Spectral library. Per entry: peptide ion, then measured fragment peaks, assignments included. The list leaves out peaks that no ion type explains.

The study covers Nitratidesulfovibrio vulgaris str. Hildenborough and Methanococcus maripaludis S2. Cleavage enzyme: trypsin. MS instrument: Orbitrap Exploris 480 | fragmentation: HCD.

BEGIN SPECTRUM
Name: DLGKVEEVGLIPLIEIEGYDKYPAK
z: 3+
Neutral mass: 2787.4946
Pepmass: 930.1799
|Product m/z|Intensity|Annotation|
|:---|:---|:---|
|129.1026|88|y1-18|
|136.0762|17|Imm-Y|
|147.1130|26|y1|
|201.1241|23|a2|
|229.1197|16|b2|
|315.2044|49|y3|
|324.2282|22|internal-LIP|
|453.2718|55|internal-PLIE|
|478.2672|19|y4|
|513.3030|35|b5|
|566.3611|17|internal-PLIEI|
|606.3603|19|y5|
|642.3491|27|b6|
|771.3985|17|b7|
|818.4370|63|y14^2|
|818.9382|100|y14^2 iso1|
|870.4655|44|b8|
|924.4935|17|parent-17^3|
|927.4825|46|b9|
|941.4865|61|y8|
|1040.5594|85|b10|
|1065.5739|38|y19-17^2|
|1070.5229|44|y9|
|1153.6494|81|b11|
|1183.6007|27|y10|
|1184.5991|27|y10 iso1|
|1312.6459|37|y11|
|1313.6465|37|y11 iso1|
|1635.8773|40|y14|
END SPECTRUM
How sure: near certain

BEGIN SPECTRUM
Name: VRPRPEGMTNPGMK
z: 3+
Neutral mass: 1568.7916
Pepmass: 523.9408
|Product m/z|Intensity|Annotation|
|:---|:---|:---|
|104.0533|15|Imm-M|
|129.1028|19|y1-18|
|130.0867|13|y1-17|
|147.1133|28|y1|
|155.0821|4|internal-PG|
|239.1510|8|b2-17|
|255.1709|3|b4^2|
|256.1782|3|b2|
|260.1430|2|y2-18|
|278.1550|11|y2|
|335.1771|2|y3|
|368.2187|6|b6^2|
|432.2296|16|y4|
|462.2528|4|b8^2|
|492.3085|3|b4-17|
|503.7688|2|b9-18^2|
|504.2637|3|b9-17^2|
|512.7717|7|b9^2|
|517.9359|3|parent-18^3|
|518.2673|8|parent-17^3|
|546.2671|2|y5|
|561.2847|3|b10-17^2|
|569.7951|100|b10^2|
|618.3229|4|b11^2|
|638.3192|2|b12-17^2|
|646.8324|97|b12^2|
|657.8206|21|y12^2|
|712.3538|32|b13^2|
|775.4246|5|b7-17|
|835.3879|3|y8|
|1121.5568|2|b10-17|
END SPECTRUM
How sure: near certain

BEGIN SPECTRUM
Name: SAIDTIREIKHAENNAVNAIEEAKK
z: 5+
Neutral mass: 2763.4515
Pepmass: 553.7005
|Product m/z|Intensity|Annotation|
|:---|:---|:---|
|129.1025|27|y1-18|
|131.0817|100|a2|
|147.1131|7|y1|
|159.0768|42|b2|
|186.0884|6|internal-NA|
|200.1402|7|internal-AK|
|346.2459|10|y3|
|359.2110|6|y6^2|
|451.7510|16|y8^2|
|475.2908|16|y4|
|564.9609|20|b15^3|
|586.3212|11|y5-18|
|588.6393|15|b16^3|
|589.3167|6|y16^3|
|604.3308|72|y5|
|717.4167|36|y6|
|788.4526|24|y7|
|846.9372|11|b15^2|
|882.4573|27|b16^2|
|885.4655|8|y8-17|
|902.4966|67|y8|
|1001.5593|8|y9|
END SPECTRUM
How sure: near certain